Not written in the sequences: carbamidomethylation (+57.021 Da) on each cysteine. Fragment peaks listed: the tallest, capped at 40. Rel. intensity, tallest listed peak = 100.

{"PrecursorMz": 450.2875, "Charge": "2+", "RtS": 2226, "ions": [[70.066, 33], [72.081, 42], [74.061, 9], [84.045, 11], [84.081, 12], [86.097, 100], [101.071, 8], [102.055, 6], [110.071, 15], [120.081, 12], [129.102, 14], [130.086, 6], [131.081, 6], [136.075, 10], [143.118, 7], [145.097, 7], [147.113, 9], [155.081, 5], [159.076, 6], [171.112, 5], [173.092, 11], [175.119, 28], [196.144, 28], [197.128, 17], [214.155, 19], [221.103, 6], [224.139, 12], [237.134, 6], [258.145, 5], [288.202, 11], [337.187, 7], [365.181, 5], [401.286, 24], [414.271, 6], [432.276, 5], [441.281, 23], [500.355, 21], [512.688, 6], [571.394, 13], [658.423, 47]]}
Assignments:
  175.119 y1
  288.202 y2
  401.286 y3
  500.355 y4
  571.394 y5
  658.423 y6
  224.139 b2-H2O
  101.071 a1
  214.155 a2
  441.281 prec-H2O²⁺
  131.081 internal SA-CO
  143.118 internal AV-CO
  159.076 internal SA
  171.112 internal AV
  258.145 internal SAV
  72.081 V immonium
  84.045 Q-NH3 immonium
  86.097 L/I immonium
Putative peptide: QLSAVLLR (secure)
Chemical formula: C40H74N12O11; Calculated mass: 898.5600 Da; Cleavages seen: 6 of 7; Precursor neutral mass: 898.560 Da

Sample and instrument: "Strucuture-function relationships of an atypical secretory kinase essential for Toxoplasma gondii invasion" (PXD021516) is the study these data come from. Sample organism: Toxoplasma gondii GT1. Proteins were proteolysed with trypsin. Spectrometer: Q Exactive Plus.